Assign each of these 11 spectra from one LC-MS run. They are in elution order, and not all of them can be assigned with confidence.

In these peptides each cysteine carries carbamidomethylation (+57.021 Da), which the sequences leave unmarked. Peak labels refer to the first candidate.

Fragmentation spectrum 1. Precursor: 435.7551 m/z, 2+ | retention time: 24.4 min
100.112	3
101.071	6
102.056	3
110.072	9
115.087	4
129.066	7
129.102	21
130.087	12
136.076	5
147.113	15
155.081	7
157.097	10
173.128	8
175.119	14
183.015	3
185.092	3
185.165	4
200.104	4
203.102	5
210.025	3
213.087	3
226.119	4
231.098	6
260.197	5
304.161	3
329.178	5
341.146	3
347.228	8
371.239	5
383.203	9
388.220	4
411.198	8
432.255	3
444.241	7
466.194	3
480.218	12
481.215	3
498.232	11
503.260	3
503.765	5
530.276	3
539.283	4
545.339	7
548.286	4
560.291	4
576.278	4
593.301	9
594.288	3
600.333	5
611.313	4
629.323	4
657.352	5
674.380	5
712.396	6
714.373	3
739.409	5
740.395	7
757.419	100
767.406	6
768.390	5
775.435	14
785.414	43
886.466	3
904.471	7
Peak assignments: no ion series assigned
Suggested sequence: no confident match
Neutral mass: 869.496 Da

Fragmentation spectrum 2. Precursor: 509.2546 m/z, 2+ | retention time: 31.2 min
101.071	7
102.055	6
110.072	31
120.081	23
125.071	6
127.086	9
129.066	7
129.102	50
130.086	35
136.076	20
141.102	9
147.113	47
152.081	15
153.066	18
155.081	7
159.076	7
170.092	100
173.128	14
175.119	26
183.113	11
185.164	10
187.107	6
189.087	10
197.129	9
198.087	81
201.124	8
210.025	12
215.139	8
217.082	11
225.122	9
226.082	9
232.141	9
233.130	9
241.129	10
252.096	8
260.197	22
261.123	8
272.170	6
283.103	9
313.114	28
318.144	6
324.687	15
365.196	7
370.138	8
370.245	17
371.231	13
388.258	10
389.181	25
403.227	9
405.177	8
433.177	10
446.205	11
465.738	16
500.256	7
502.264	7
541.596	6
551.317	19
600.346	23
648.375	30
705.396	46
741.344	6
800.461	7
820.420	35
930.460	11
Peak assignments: 147.113 y1 | 260.197 y2 | 388.258 y3 | 551.317 y4 | 648.375 y5 | 324.687 y5 2+ | 705.396 y6 | 820.420 y7 | 198.087 b2 | 313.114 b3 | 370.138 b4 | 129.102 y1-H2O | 130.086 y1-NH3 | 370.245 y3-H2O | 371.231 y3-NH3 | 930.460 y8-H2O | 465.738 y8-H2O 2+ | 170.092 a2 | 500.256 prec-H2O 2+ | 127.086 internal GP-CO | 155.081 internal GP | 233.130 internal PY-CO | 261.123 internal PY | 318.144 internal GPY | 389.181 internal PYQ | 446.205 internal GPYQ | 502.264 internal PYQI | 101.071 immonium Q | 136.076 immonium Y
Suggested sequence: S(-h2o)QDGPYQIK 85%; alternatively something unlisted 15%
Modified residues: dehydration on S1
Chemical formula: C45H68N12O15
Precursor error: +1.9 ppm
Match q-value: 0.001
Neutral mass: 1016.495 Da

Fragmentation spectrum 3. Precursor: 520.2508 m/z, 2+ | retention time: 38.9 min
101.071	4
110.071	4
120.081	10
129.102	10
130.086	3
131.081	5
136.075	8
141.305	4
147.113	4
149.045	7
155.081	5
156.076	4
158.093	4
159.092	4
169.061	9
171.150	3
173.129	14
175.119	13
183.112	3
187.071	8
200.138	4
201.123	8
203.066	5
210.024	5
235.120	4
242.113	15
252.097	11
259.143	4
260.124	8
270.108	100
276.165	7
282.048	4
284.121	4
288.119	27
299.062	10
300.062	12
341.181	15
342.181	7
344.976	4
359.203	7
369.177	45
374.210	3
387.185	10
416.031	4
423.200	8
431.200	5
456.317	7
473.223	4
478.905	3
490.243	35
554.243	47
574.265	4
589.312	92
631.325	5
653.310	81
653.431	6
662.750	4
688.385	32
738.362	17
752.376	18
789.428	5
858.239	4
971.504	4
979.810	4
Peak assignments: 175.119 y1 | 276.165 y2 | 423.200 y3 | 554.243 y4 | 653.310 y5 | 752.376 y6 | 187.071 b2 | 288.119 b3 | 387.185 b4 | 158.093 y1-NH3 | 259.143 y2-NH3 | 359.203 y3-CH4SO | 490.243 y4-CH4SO | 589.312 y5-CH4SO | 688.385 y6-CH4SO | 789.428 y7-CH4SO | 169.061 b2-H2O | 270.108 b3-H2O | 369.177 b4-H2O | 260.124 a3 | 173.129 internal TV-CO | 183.112 internal TV-H2O | 201.123 internal TV
Suggested sequence: (fo)-SATVVMM(ox)TR 85%; alternatively something unlisted 15%
Modified residues: formylation on the N-terminus and oxidation on M7
Chemical formula: C41H74N12O15S2
Precursor error: +3.1 ppm
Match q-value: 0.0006
Neutral mass: 1038.487 Da

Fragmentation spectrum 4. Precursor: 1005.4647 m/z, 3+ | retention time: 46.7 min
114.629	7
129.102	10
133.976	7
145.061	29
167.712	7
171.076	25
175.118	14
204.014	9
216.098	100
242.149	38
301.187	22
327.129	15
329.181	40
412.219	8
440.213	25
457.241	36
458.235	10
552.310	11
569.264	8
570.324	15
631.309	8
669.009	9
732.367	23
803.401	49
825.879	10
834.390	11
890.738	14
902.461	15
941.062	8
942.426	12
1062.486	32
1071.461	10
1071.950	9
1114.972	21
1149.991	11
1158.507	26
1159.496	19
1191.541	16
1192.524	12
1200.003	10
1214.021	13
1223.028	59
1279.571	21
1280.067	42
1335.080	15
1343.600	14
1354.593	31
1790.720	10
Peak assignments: 175.118 y1 | 631.309 y6 | 732.367 y7 | 803.401 y8 | 902.461 y9 | 1062.486 y10 | 1191.541 y11 | 1354.593 y12 | 834.390 y15 2+ | 942.426 y17 2+ | 1071.461 y19 2+ | 1114.972 y20 2+ | 1158.507 y21 2+ | 1223.028 y22 2+ | 1279.571 y23 2+ | 1343.600 y24 2+ | 145.061 b2 | 216.098 b3 | 329.181 b4 | 457.241 b5 | 570.324 b6 | 1192.524 b22 2+ | 825.879 y15-NH3 2+ | 1149.991 y21-NH3 2+ | 1214.021 y22-H2O 2+ | 1335.080 y24-NH3 2+ | 440.213 b5-NH3 | 552.310 b6-H2O | 301.187 a4 | 242.149 internal LQ | 1280.067 y23 2+ isotope
Suggested sequence: SGALQIESSEETDQGKYECVATNS(fo)AGVR 75%; alternatively SGALQIESSEETDQGKYECVAT(fo)NSAGVR 5%; alternatively something unlisted 20%
Positional isomers that this scan does not fully resolve.
Neutral mass: 3013.372 Da

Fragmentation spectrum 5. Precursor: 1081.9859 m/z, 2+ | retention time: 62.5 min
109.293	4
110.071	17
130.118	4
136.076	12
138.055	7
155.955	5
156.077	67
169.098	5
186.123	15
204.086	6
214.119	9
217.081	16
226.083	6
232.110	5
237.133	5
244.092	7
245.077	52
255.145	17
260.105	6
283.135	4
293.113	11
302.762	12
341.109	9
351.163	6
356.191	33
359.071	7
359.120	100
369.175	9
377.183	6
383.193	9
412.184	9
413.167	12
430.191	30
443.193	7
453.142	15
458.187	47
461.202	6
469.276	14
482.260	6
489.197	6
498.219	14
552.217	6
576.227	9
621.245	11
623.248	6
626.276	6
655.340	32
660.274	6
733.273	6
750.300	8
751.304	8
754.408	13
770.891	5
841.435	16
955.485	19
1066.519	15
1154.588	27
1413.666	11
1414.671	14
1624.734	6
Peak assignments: 156.077 y1 | 255.145 y2 | 356.191 y3 | 469.276 y4 | 655.340 y6 | 754.408 y7 | 841.435 y8 | 955.485 y9 | 1154.588 y11 | 1413.666 y13 | 245.077 b2 | 359.120 b3 | 458.187 b4 | 621.245 b5 | 750.300 b6 | 237.133 y2-H2O | 1066.519 y10-NH3 | 341.109 b3-H2O | 733.273 b6-NH3 | 217.081 a2 | 430.191 a4 | 186.123 internal NV-CO | 214.119 internal NV | 226.083 internal EN-H2O | 232.110 internal CV-CO | 244.092 internal EN | 260.105 internal CV | 293.113 internal YE | 377.183 internal NVY | 453.142 internal YEC | 110.071 immonium H | 136.076 immonium Y | 1414.671 y13 isotope
Suggested sequence: DENVYECVAQNSVGEITVH 99%
Modified residues: only the fixed ones
Chemical formula: C90H139N25O35S
Precursor error: -0.6 ppm
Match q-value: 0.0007
Neutral mass: 2161.957 Da
Specificity: one end was not made by the enzyme

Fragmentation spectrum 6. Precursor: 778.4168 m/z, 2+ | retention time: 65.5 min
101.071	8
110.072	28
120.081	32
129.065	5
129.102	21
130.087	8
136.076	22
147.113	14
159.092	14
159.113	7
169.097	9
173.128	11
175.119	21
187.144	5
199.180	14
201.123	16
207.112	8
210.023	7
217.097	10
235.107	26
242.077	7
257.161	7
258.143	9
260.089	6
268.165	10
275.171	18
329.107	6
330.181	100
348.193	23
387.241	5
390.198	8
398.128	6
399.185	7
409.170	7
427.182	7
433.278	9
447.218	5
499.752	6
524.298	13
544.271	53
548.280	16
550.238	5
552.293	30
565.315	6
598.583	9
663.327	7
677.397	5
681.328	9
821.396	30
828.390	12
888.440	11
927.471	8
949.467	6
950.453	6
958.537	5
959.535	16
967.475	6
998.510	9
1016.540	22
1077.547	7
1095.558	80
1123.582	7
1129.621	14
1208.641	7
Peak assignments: 147.113 y1 | 275.171 y2 | 390.198 y3 | 447.218 y4 | 544.271 y5 | 681.328 y6 | 828.390 y7 | 927.471 y8 | 998.510 y9 | 499.752 y9 2+ | 1095.558 y10 | 548.280 y10 2+ | 1208.641 y11 | 235.107 b2 | 348.193 b3 | 129.102 y1-H2O | 130.087 y1-NH3 | 257.161 y2-H2O | 258.143 y2-NH3 | 217.097 b2-H2O | 330.181 b3-H2O | 207.112 a2 | 169.097 internal PA | 173.128 internal SI-CO | 201.123 internal SI | 268.165 internal PAV | 552.293 internal PAVFH | 101.071 immonium Q | 110.072 immonium H | 120.081 immonium F
Suggested sequence: FSILPAVFHPGN(deam)QK 98%
Modified residues: deamidation on N12
Chemical formula: C74H110N18O19
Precursor error: -0.3 ppm
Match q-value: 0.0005
Neutral mass: 1554.819 Da

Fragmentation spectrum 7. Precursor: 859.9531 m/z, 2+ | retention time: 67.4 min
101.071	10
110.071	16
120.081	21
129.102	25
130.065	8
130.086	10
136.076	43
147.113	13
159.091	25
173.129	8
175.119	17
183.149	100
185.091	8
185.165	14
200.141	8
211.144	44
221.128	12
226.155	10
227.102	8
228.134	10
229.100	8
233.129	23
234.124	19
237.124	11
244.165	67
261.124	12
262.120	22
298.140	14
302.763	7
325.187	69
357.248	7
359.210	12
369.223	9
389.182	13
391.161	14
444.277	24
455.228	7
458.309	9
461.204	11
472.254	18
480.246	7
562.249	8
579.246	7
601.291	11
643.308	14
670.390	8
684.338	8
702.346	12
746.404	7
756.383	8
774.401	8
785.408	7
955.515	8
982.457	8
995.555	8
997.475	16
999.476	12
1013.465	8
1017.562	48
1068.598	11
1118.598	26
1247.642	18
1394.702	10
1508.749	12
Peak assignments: 147.113 y1 | 244.165 y2 | 357.248 y3 | 444.277 y4 | 1017.562 y9 | 1118.598 y10 | 1247.642 y11 | 1394.702 y12 | 1508.749 y13 | 211.144 b2 | 325.187 b3 | 472.254 b4 | 601.291 b5 | 702.346 b6 | 999.476 b9 | 129.102 y1-H2O | 130.086 y1-NH3 | 226.155 y2-H2O | 455.228 b4-NH3 | 684.338 b6-H2O | 982.457 b9-NH3 | 183.149 a2 | 200.141 internal IN-CO | 227.102 internal PE | 228.134 internal IN | 298.140 internal PEA | 391.161 internal NFE | 461.204 internal PEAY | 120.081 immonium F | 136.076 immonium Y
Suggested sequence: PINFETPEAYISLPK 99%
Modified residues: none
Chemical formula: C81H123N17O24
Precursor error: -0.6 ppm
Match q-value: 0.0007
Neutral mass: 1717.892 Da
Specificity: one end was not made by the enzyme

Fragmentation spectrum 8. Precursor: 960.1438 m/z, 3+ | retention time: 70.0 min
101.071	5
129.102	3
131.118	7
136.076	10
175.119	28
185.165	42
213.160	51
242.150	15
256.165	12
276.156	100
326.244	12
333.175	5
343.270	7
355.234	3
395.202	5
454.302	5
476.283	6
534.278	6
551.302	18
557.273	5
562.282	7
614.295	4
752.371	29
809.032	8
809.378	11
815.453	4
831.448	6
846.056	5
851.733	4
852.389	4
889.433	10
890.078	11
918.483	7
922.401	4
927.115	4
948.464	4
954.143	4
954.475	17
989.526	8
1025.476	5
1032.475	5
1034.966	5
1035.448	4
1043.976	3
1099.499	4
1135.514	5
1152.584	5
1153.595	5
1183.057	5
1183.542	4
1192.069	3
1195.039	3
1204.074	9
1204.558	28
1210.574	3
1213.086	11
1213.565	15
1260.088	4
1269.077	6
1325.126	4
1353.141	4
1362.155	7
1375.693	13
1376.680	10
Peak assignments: 175.119 y1 | 551.302 y4 | 276.156 y4 2+ | 557.273 y9 2+ | 614.295 y10 2+ | 752.371 y12 2+ | 1032.475 y18 2+ | 851.733 y22 3+ | 927.115 y24 3+ | 213.160 b2 | 326.244 b3 | 454.302 b4 | 815.453 b7 | 1375.693 b13 | 534.278 y4-NH3 | 1025.476 y8-NH3 | 1210.574 y10-NH3 | 1204.074 y21-H2O 2+ | 1204.558 y21-NH3 2+ | 1325.126 y23-NH3 2+ | 185.165 a2 | 954.143 prec-H2O 3+ | 954.475 prec-NH3 3+ | 242.150 internal LQ | 355.234 internal ILQ | 101.071 immonium Q | 136.076 immonium Y
Suggested sequence: VILQPLEGIMGSDYINANYVDGYRR, carrying a sodium ion in place of a proton (+21.982 Da) at an undetermined site 40%; alternatively something unlisted 60%
Neutral mass: 2877.410 Da

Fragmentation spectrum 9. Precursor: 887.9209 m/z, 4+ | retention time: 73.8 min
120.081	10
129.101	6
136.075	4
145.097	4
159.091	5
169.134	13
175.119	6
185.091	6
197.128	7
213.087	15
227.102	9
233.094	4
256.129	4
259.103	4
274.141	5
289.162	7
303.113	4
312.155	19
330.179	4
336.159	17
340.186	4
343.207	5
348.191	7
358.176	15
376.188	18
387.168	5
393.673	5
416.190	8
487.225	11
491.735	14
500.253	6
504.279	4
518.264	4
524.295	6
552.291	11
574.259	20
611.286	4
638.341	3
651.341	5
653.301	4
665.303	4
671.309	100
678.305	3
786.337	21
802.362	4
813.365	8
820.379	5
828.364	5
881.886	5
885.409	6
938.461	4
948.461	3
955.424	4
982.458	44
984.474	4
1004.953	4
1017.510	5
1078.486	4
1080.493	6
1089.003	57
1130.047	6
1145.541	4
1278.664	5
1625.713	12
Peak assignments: 175.119 y1 | 416.190 y4 | 487.225 y5 | 574.259 y6 | 671.309 y7 | 336.159 y7 2+ | 786.337 y8 | 393.673 y8 2+ | 885.409 y9 | 982.458 y10 | 491.735 y10 2+ | 1130.047 y20 2+ | 274.141 b3 | 518.264 b5 | 678.305 b6 | 820.379 b8 | 1078.486 b11 | 653.301 y7-H2O | 256.129 b3-H2O | 387.168 b4-H2O | 500.253 b5-H2O | 802.362 b8-H2O | 145.097 a2 | 169.134 internal PV-CO | 185.091 internal PS | 197.128 internal PV | 213.087 internal PD | 227.102 internal PE | 233.094 internal TM | 259.103 internal SGN | 303.113 internal CAA | 312.155 internal PVD | 340.186 internal PEI | 376.188 internal DFL | 504.279 internal KDFL | 120.081 immonium F | 159.091 immonium W
Suggested sequence: TATMLCAASGNPDPEITWFKDFLPVDPSASN(-nh3)GR 40%; alternatively something unlisted 60%
Neutral mass: 3547.654 Da

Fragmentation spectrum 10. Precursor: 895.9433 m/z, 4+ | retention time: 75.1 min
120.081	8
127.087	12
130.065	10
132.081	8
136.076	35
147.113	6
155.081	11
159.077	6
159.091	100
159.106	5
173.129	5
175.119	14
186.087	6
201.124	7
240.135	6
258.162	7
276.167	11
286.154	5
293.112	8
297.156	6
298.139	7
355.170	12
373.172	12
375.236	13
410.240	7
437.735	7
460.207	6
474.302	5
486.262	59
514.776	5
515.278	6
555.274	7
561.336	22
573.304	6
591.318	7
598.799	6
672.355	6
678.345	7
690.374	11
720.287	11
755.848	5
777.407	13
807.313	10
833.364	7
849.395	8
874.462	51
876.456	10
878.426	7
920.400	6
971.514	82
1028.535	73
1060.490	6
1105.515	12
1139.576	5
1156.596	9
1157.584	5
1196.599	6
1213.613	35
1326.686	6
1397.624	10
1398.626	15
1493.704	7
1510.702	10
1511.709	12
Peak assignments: 175.119 y1 | 276.167 y2 | 375.236 y3 | 474.302 y4 | 561.336 y5 | 690.374 y6 | 777.407 y7 | 874.462 y8 | 437.735 y8 2+ | 971.514 y9 | 486.262 y9 2+ | 1028.535 y10 | 514.776 y10 2+ | 1156.596 y11 | 1213.613 y12 | 1326.686 y13 | 591.318 b6 | 678.345 b7 | 1105.515 b11 | 1397.624 b13 | 1510.702 b14 | 1139.576 y11-NH3 | 1196.599 y12-NH3 | 598.799 y12-NH3 2+ | 573.304 b6-H2O | 127.087 internal GP-CO | 155.081 internal GP | 159.077 internal SA | 173.129 internal SI-CO | 186.087 internal GQ | 201.124 internal SI | 258.162 internal WV-CO | 286.154 internal WV | 293.112 internal EY | 720.287 internal PNSEYE | 136.076 immonium Y | 159.091 immonium W | 515.278 y10 2+ isotope | 1398.626 b13 isotope | 1511.709 b14 isotope
Suggested sequence: YSIGGLSPNSEYEIWVSAVNSIGQGPPSESVVTR as its M+1 isotope 45%; alternatively YSIGGLSPNSEYEIWVSAVN(deam)SIGQGPPSESVVTR 35%; alternatively something unlisted 20%
Neutral mass: 3579.744 Da (M+1 peak)

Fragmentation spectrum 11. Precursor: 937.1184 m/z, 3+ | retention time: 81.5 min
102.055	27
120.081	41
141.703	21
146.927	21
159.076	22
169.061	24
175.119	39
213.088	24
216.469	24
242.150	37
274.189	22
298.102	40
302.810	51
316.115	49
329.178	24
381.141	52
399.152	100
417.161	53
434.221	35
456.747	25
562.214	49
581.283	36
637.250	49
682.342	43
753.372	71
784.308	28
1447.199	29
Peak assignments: 175.119 y1 | 274.189 y2 | 434.221 y3 | 581.283 y4 | 682.342 y5 | 753.372 y6 | 316.115 b3 | 417.161 b4 | 637.250 b6 | 784.308 b7 | 169.061 b2-H2O | 298.102 b3-H2O | 399.152 b4-H2O | 562.214 b5-H2O | 159.076 a2 | 242.150 internal IQ | 102.055 immonium E | 120.081 immonium F
Suggested sequence: (fo)-GTETYGFIQVTLLDTM(ox)ELATFCVR 40%; alternatively something unlisted 60%
Neutral mass: 2808.333 Da

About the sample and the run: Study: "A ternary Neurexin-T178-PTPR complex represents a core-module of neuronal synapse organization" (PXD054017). Species in the dataset: Mus musculus and Rattus norvegicus. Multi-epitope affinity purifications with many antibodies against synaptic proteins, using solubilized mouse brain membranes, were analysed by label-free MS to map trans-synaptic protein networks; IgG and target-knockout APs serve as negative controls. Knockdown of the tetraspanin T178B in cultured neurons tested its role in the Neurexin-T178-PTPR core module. Protease used: trypsin.